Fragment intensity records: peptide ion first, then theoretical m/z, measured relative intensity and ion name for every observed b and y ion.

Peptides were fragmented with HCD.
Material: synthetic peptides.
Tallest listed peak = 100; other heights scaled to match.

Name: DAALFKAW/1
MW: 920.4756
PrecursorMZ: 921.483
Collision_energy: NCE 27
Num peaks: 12
187.071 5 b2
258.108 56 b3
276.134 3 y2
371.193 76 b4
404.229 45 y3
518.261 44 b5
551.298 26 y4
646.356 11 b6
664.382 7 y5
717.393 100 b7
735.419 6 y6
806.456 5 y7

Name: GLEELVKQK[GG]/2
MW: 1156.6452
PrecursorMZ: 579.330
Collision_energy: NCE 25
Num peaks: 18
171.113 37 b2
261.156 27 y1
300.155 23 b3
365.235 2 y5++
389.214 19 y2
429.198 34 b4
429.756 2 y6++
494.277 31 y7++
517.309 91 y3
542.282 39 b5
550.819 20 y8++
616.378 100 y4
641.350 28 b6
729.462 56 y5
769.445 2 b7
858.504 47 y6
897.504 18 b8
987.547 28 y7

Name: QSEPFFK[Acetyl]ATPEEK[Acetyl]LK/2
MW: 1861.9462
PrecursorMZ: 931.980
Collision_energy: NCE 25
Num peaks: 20
216.098 8 b2
260.197 3 y2
345.140 15 b3
430.302 2 y3
559.345 5 y4
589.262 5 b5
637.853 7 y10++
736.330 9 b6
759.914 100 y12++
785.440 48 y6
824.435 11 y13++
886.488 37 y7
906.436 10 b7
957.525 50 y8
977.473 6 b8
1078.520 6 b9
1127.631 40 y9
1274.699 22 y10
1421.767 5 y11
1518.820 40 y12

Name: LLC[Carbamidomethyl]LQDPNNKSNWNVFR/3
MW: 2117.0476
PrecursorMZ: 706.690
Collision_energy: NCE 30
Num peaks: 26
175.119 16 y1
227.175 34 b2
322.187 25 y2
387.206 43 b3
418.214 4 y6++
421.256 15 y3
500.290 4 b4
535.299 38 y4
582.799 8 y9++
628.349 6 b5
639.821 5 y10++
688.347 100 y11++
721.378 30 y5
743.376 11 b6
745.860 37 y12++
809.890 9 y13++
835.421 34 y6
849.407 4 b14++
866.432 13 y14++
922.453 66 y7
946.447 28 y15++
1002.989 4 y16++
1164.591 6 y9
1278.634 4 y10
1375.687 19 y11
1490.714 11 y12

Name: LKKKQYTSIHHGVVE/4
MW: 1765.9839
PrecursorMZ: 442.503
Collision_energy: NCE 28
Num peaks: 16
148.060 56 y1
242.186 3 b2
247.129 9 y2
395.253 3 b6++
445.777 4 b7++
455.598 10 b11+++
474.605 100 b12+++
489.293 2 b8++
489.754 2 y9++
507.628 84 b13+++
540.651 11 b14+++
545.835 1 b9++
614.364 11 b10++
682.893 3 b11++
711.404 11 b12++
760.938 26 b13++

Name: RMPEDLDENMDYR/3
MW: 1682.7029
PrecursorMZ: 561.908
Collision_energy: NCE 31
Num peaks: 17
175.119 15 y1
288.149 17 b2
315.139 4 b5++
338.182 54 y2
453.209 25 y3
514.244 15 b4
584.250 19 y4
616.258 2 b10++
629.271 100 b5
698.293 32 y5
742.355 16 b6
827.335 19 y6
857.382 28 b7
942.362 19 y7
986.425 9 b8
1055.446 1 y8
1100.468 6 b9

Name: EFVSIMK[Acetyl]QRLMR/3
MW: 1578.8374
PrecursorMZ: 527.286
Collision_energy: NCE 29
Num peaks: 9
175.119 4 y1
277.118 6 b2
352.205 2 y5++
437.258 5 y6++
502.778 37 y7++
559.320 22 y8++
602.836 100 y9++
652.370 42 y10++
725.905 3 y11++

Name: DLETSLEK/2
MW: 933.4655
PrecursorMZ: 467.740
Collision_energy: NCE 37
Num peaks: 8
147.113 62 y1
229.118 76 b2
276.155 100 y2
358.161 5 b3
389.239 51 y3
476.271 61 y4
577.319 76 y5
706.362 79 y6

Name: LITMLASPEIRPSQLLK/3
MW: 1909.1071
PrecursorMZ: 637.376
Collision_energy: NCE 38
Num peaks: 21
147.113 60 y1
187.144 7 y3++
227.175 74 b2
260.197 40 y2
328.223 36 b3
373.281 10 y3
459.264 4 b4
477.808 11 y8++
590.856 60 y10++
634.372 42 y11++
669.891 33 y12++
685.424 17 y6
726.433 34 y13++
791.953 11 y14++
841.525 11 y7
954.609 33 y8
1083.652 7 y9
1180.705 100 y10
1267.737 58 y11
1338.774 48 y12
1451.858 15 y13

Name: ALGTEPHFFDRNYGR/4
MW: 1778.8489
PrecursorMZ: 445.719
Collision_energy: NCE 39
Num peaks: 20
175.119 24 y1
185.128 14 b2
232.140 5 y2
242.150 2 b3
333.178 24 y5++
390.691 3 y6++
395.204 8 y3
404.528 32 y9+++
436.879 10 y10+++
464.225 23 y7++
509.247 18 y4
537.759 87 y8++
606.289 62 y9++
654.815 100 y10++
665.348 10 y5
719.337 7 y11++
769.860 2 y12++
798.371 7 y13++
927.443 1 y7
1074.512 2 y8

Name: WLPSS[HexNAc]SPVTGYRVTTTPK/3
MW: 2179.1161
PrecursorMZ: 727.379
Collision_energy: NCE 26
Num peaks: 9
244.166 7 y2
300.171 28 b2
660.370 4 y12++
703.886 3 y13++
848.941 2 y14++
892.457 2 y15++
940.984 100 y16++
997.526 2 y17++
1319.732 2 y12

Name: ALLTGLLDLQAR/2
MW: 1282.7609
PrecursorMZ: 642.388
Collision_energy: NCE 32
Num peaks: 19
175.119 10 y1
185.128 100 b2
246.156 10 y2
298.213 24 b3
358.208 1 y6++
374.215 12 y3
399.260 12 b4
414.751 2 y7++
456.282 13 b5
487.299 47 y4
493.785 3 y9++
550.327 1 y10++
569.366 6 b6
602.326 59 y5
715.410 73 y6
828.494 23 y7
885.515 89 y8
986.563 91 y9
1099.647 25 y10

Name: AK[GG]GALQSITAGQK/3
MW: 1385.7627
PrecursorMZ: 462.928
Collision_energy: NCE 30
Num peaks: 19
147.113 24 y1
221.624 3 b4++
252.642 6 y5++
275.171 3 y2
278.166 6 b5++
314.182 7 b2
332.193 24 y3
371.204 8 b3
385.711 4 b7++
403.230 36 y4
442.241 16 b4
504.278 100 y5
555.325 23 b5
556.807 22 b11++
617.362 19 y6
683.383 8 b6
704.394 62 y7
770.416 20 b7
832.452 7 y8